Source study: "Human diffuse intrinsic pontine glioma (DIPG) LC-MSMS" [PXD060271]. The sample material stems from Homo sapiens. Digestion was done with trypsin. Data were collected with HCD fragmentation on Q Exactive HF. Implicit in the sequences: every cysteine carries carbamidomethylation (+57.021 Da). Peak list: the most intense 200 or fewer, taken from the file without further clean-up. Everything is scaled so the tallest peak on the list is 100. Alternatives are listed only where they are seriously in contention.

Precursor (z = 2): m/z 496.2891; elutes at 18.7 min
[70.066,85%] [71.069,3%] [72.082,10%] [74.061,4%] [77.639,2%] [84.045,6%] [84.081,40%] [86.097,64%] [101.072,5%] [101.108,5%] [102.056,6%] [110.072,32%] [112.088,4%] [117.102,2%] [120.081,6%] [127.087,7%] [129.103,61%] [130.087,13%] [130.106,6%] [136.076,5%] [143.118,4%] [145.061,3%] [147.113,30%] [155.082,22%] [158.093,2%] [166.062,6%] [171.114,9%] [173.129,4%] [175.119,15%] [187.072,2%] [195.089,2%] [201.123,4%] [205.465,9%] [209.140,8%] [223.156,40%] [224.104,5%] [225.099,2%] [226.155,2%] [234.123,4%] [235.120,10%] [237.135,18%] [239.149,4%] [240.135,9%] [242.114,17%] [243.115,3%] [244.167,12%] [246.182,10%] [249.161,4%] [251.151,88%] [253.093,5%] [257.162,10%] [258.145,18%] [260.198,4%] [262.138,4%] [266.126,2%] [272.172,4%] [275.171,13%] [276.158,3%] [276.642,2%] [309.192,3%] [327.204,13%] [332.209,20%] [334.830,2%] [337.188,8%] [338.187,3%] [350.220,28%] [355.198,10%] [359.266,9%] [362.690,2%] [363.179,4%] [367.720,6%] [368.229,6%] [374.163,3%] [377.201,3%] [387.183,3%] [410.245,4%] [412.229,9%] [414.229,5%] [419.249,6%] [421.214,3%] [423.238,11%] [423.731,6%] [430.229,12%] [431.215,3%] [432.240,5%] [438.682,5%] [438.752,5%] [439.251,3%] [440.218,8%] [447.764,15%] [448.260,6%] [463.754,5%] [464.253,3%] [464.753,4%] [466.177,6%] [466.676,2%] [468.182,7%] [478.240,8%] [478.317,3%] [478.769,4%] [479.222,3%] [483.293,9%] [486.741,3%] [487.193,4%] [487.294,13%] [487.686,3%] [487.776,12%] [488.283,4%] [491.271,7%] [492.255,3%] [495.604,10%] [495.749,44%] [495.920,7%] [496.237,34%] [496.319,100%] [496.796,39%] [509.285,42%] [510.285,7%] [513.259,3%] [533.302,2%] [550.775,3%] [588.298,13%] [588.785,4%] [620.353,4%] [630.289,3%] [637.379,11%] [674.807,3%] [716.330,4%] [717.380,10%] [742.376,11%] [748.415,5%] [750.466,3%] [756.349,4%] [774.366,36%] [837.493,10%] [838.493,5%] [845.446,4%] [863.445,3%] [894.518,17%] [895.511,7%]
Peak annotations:
* 147.113 = y1 +K
* 275.171 = y2 +Q
* 412.229 = y3 +H
* 509.285 = y4 +P
* 637.379 = y5 +K
* 750.466 = y6 +I
* 837.493 = y7 +S
* 419.249 = y7^2
* 894.518 = y8 +G
* 447.764 = y8^2
* 155.082 = b2 +PG
* 242.114 = b3 +S
* 355.198 = b4 +I
* 483.293 = b5 +K
* 423.238 = b8^2 +PHQ
* 129.103 = y1-H2O
* 130.087 = y1-NH3
* 257.162 = y2-H2O
* 258.145 = y2-NH3
* 491.271 = y4-H2O
* 492.255 = y4-NH3
* 620.353 = y5-NH3
* 410.245 = y7-H2O^2
* 438.752 = y8-H2O^2
* 224.104 = b3-H2O
* 337.188 = b4-H2O
* 414.229 = b8-H2O^2
* 127.087 = a2
* 327.204 = a4
* 487.776 = parent-NH3^2
* 145.061 = internal GS
* 173.129 = internal SI-CO
* 201.123 = internal SI
* 226.155 = internal KP
* 235.120 = internal PH
* 266.126 = internal HQ
* 363.179 = internal PHQ
* 70.066 = immonium P
* 84.045 = immonium Q-NH3
* 84.081 = immonium K-NH3
* 86.097 = immonium L/I
* 101.072 = immonium Q
* 101.108 = immonium K
* 110.072 = immonium H
* 71.069 = immonium P M+1
* 130.106 = y1-H2O M+1
* 243.115 = b3 M+1
* 439.251 = y8-H2O^2 M+1
* 510.285 = y4 M+1
* 838.493 = y7 M+1
Proposed peptide: PGSIKPHQK, confident
Formula: C44H74N14O12 | Precursor error: +2.6 ppm | Explained intensity: 44% | Backbone bonds with an ion: 8 of 8 | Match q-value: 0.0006 | Protein match: Elongation factor Tu, mitochondrial (TUFM, P49411) | Location: 346-354 | Organism: Homo sapiens